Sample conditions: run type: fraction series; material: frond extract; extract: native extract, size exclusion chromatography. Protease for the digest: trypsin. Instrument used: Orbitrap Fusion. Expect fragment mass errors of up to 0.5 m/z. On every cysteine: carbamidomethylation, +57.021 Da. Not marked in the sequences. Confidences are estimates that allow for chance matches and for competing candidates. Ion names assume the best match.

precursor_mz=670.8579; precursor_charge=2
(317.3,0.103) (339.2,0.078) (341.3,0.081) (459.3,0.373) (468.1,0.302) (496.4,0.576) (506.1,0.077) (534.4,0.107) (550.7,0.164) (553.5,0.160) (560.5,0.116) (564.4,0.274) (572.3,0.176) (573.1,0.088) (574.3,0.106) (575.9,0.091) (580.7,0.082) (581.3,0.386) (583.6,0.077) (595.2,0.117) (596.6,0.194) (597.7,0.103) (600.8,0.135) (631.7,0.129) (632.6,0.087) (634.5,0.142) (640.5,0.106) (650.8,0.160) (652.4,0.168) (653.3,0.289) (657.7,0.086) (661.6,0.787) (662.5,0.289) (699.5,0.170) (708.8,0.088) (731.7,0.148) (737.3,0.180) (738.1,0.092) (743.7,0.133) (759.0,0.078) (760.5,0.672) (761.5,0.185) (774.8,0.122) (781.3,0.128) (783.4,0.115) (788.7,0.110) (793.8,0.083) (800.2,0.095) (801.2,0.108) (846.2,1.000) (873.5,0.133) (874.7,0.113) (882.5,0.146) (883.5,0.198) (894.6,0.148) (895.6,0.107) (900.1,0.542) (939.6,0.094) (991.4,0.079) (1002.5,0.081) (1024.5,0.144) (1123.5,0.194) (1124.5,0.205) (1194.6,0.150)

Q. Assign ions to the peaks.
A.
317.3: y3
760.5: y7
873.5: y8
1002.5: y9
339.2: b3
468.1: b4
581.3: b5
783.4: b7
1024.5: b9
1123.5: b10
1194.6: b11
564.4: b5-NH3
661.6: p-H2O^2
761.5: y7 isotope

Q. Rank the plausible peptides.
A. (pyro)-QVQELSDQIVAK
Assignment confidence: 99%

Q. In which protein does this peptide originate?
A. ATP synthase subunit b', chloroplastic (KP509_17G082700, A0A8T2SXZ4), residues 221 to 232.

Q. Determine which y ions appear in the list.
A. y3, y7, y8 and y9.